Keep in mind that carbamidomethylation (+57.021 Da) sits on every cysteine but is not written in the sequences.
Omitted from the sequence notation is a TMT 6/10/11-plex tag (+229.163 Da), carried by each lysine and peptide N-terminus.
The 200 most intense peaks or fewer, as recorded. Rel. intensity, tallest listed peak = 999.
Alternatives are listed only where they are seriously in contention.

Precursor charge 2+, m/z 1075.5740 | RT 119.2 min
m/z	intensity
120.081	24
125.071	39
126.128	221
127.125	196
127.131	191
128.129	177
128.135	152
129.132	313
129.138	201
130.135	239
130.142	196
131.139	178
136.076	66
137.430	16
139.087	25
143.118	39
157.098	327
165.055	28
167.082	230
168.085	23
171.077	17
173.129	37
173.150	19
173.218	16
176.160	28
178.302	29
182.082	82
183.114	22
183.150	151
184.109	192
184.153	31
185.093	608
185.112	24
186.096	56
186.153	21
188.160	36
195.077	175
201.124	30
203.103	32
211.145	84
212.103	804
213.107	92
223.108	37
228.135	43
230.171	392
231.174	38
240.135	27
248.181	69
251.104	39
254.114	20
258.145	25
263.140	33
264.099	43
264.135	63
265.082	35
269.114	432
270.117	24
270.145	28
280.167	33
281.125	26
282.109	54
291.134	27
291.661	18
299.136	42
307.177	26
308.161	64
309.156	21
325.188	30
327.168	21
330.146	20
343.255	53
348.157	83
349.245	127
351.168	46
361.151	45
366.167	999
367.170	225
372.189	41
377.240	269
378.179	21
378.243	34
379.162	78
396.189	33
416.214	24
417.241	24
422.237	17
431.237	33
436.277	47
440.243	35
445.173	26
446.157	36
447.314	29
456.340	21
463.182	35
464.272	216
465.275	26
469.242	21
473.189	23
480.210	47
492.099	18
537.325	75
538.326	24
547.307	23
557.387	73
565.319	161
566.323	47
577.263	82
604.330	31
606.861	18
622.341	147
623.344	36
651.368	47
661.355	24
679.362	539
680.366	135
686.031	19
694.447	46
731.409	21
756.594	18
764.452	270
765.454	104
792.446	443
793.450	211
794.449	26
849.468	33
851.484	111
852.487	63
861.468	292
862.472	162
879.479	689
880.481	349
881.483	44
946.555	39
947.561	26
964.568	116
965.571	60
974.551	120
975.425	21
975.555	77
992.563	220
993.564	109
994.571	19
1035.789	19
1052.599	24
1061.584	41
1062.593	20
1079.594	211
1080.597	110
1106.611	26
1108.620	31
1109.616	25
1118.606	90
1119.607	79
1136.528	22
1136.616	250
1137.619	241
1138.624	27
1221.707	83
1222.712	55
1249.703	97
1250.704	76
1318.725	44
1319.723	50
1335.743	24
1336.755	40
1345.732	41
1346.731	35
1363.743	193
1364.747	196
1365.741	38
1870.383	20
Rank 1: FSTGGLSISGLNPLPNPSY (very strong)
Elemental formula: C95[13C]4H153N22[15N]O30 | Calculated mass: 2149.1258 Da | Error: +3.5 ppm | Intensity explained: 87% | Protein match: Alpha-internexin (Ina, P46660) | Neutral mass: 2149.133 Da | Termini: one end was not made by the enzyme | Residues the ladder does not order: P13-L14
Peak assignments: 120.081 = imm. F, 126.128 = tag reporter, 127.125 = tag reporter, 127.131 = tag reporter, 128.129 = tag reporter, 128.135 = tag reporter, 129.132 = tag reporter, 129.138 = tag reporter, 130.135 = tag reporter, 130.142 = tag reporter, 131.139 = tag reporter, 136.076 = imm. Y, 157.098 = internal-PS-28, 167.082 = internal-PS-18, 168.085 = internal-PS-18 iso1, 173.129 = internal-LS-28, 182.082 = y1, 183.114 = internal-LS-18, 183.150 = internal-PL-28, 184.109 = internal-NP-28, 184.153 = internal-PL-28 iso1, 185.093 = internal-PS, 185.112 = internal-NP-28 iso1, 186.096 = internal-PS iso1, 201.124 = internal-LS, 211.145 = internal-PL, 212.103 = internal-NP, 213.107 = internal-NP iso1, 228.135 = internal-LN, 230.171 = tag ion, 231.174 = tag ion iso1, 240.135 = internal-GLS-18, 251.104 = y2-18, 258.145 = internal-GLS, 269.114 = y2, 270.117 = y2 iso1, 281.125 = internal-NPS-18, 299.136 = internal-NPS, 309.156 = internal-PNP, 325.188 = internal-LNP, 348.157 = y3-18, 349.245 = a1, 366.167 = y3, 367.170 = y3 iso1, 372.189 = internal-SGLN, 377.240 = b1, 378.243 = b1 iso1, 396.189 = internal-PNPS, 422.237 = internal-NPLP, 436.277 = a2, 463.182 = y4-17, 464.272 = b2, 465.275 = b2 iso1, 480.210 = y4, 537.325 = a3, 538.326 = a3 iso1, 547.307 = b3-18, 565.319 = b3, 566.323 = b3 iso1, 577.263 = y5, 604.330 = b4-18, 622.341 = b4, 623.344 = b4 iso1, 651.368 = a5, 661.355 = b5-18, 679.362 = b5, 680.366 = b5 iso1, 764.452 = a6, 765.454 = a6 iso1, 792.446 = b6, 793.450 = b6 iso1, 794.449 = b6 iso2, 851.484 = a7, 852.487 = a7 iso1, 861.468 = b7-18, 862.472 = b7-18 iso1, 879.479 = b7, 880.481 = b7 iso1, 881.483 = b7 iso2, 964.568 = a8, 965.571 = a8 iso1, 974.551 = b8-18, 975.555 = b8-18 iso1, 992.563 = b8, 993.564 = b8 iso1, 994.571 = b8 iso2, 1061.584 = b9-18, 1062.593 = b9-18 iso1, 1079.594 = b9, 1080.597 = b9 iso1, 1108.620 = a10, 1109.616 = a10 iso1, 1118.606 = b10-18, 1119.607 = b10-18 iso1, 1136.616 = b10, 1137.619 = b10 iso1, 1138.624 = b10 iso2, 1221.707 = a11, 1222.712 = a11 iso1, 1249.703 = b11, 1250.704 = b11 iso1, 1335.743 = a12, 1345.732 = b12-18, 1346.731 = b12-18 iso1, 1363.743 = b12, 1364.747 = b12 iso1, 1365.741 = b12 iso2

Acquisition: Sample organism: Mus musculus. Experimental condition: material: spinal cord, Triton X-100 insoluble fraction; extract: 0.5% Triton X-100 insoluble fraction. Proteins were digested with trypsin. Instrument of acquisition: Orbitrap Fusion Lumos.